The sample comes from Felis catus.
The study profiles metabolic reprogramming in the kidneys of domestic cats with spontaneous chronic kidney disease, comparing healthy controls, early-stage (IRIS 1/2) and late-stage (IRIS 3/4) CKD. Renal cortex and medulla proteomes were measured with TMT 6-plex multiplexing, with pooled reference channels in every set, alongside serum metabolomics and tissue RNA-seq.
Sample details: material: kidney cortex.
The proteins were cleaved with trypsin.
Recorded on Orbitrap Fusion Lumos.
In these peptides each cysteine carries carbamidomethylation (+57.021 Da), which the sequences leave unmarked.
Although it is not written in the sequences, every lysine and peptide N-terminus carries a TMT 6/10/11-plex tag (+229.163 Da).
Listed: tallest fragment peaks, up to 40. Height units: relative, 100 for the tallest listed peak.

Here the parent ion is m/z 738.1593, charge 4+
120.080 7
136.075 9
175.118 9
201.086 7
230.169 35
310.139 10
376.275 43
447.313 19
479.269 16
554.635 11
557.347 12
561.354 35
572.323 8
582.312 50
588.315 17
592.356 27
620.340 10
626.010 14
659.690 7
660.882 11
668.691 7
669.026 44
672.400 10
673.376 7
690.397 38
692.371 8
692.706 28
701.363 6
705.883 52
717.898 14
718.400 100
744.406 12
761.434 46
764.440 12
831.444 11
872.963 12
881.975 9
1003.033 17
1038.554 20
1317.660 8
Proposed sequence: IVDKPGDHDPETLEAIAENAK
Estimated probability: 0.99
Close rivals: n/a
Modified residues: only the fixed ones; Theoretical neutral mass: 2948.6064 Da; Precursor mass error: +0.6 ppm; Bond coverage: 14 of 20; Protein match: tRNA nucleotidyl transferase 1 (TRNT1, A0ABI7W1L8); Position in protein: 208-228; Species: Felis catus; Precursor neutral mass: 2948.608 Da
Peaks accounted for:
120.080 7 ?
136.075 9 ?
175.118 9 ?
201.086 7 int(EA)
230.169 35 cleaved tag
310.139 10 ?
376.275 43 y1
447.313 19 y2
479.269 16 b9^3+
554.635 11 b11^3+
557.347 12 b3
561.354 35 y3
572.323 8 ?
582.312 50 ?
588.315 17 b12^3+
592.356 27 b7^2+
620.340 10 ?
626.010 14 b13^3+
659.690 7 ?
660.882 11 b8^2+
668.691 7 ?
669.026 44 b14^3+
672.400 10 ?
673.376 7 y4-NH3
690.397 38 y4
692.371 8 ?
692.706 28 b15^3+
701.363 6 ?
705.883 52 ?
717.898 14 ?
718.400 100 b9^2+
744.406 12 y5-NH3
761.434 46 y5
764.440 12 ?
831.444 11 b11^2+
872.963 12 b12-H2O^2+
881.975 9 b12^2+
1003.033 17 b14^2+
1038.554 20 b15^2+
1317.660 8 ?